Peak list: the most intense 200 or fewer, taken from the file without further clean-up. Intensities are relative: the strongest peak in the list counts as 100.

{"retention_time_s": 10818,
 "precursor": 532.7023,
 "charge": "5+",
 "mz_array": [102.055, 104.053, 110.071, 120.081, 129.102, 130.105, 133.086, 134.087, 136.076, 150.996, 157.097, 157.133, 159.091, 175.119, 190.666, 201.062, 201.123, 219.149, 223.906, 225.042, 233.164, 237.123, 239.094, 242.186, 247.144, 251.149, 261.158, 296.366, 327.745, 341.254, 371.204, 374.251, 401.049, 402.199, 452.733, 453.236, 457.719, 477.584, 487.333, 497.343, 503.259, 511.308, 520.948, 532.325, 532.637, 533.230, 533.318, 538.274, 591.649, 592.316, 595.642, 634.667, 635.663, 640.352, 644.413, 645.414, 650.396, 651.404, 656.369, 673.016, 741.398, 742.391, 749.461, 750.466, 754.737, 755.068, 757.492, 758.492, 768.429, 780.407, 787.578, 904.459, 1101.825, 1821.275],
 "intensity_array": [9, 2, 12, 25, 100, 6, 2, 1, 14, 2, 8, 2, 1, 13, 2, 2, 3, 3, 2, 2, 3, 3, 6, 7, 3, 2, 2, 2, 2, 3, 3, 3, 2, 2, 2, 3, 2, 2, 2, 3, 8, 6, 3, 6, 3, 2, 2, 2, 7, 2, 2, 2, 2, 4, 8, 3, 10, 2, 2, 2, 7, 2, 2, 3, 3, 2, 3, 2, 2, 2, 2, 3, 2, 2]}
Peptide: GVLKVFLENVIRDAVTYTEHAKR selected as M+1 [probable, 90%]
Modified residues: none | Chemical formula: C120H196N34O34 | Theoretical neutral mass: 2657.4653 Da | From protein: Histone H4 (H4C1, P62805) | Location: 57-79 | Organism: Homo sapiens | Order taken from the database: G1-V2, L3-V5, N9-V10, I11-V15, A21-K22
Explained peaks: 175.119 y1, 374.251 y3, 511.308 y4, 640.352 y5, 741.398 y6, 371.204 y6++, 904.459 y7, 452.733 y7++, 503.259 y8++, 780.407 y13++, 591.649 y15+++, 634.667 y16+++, 157.097 b2, 497.343 b5, 644.413 b6, 757.492 b7, 129.102 a2, 242.186 a3, 201.123 VT internal, 219.149 VF-CO internal, 233.164 FL-CO internal, 247.144 VF internal, 261.158 FL internal, 341.254 VLK internal, 102.055 immonium E, 110.071 immonium H, 120.081 immonium F, 136.076 immonium Y, 130.105 a2 iso1, 453.236 y7++ iso1, 645.414 b6 iso1, 758.492 b7 iso1

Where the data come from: The analysed material came from Homo sapiens. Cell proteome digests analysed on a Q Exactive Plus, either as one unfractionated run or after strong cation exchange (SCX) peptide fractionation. Protease used: trypsin. Fragmentation was done with HCD.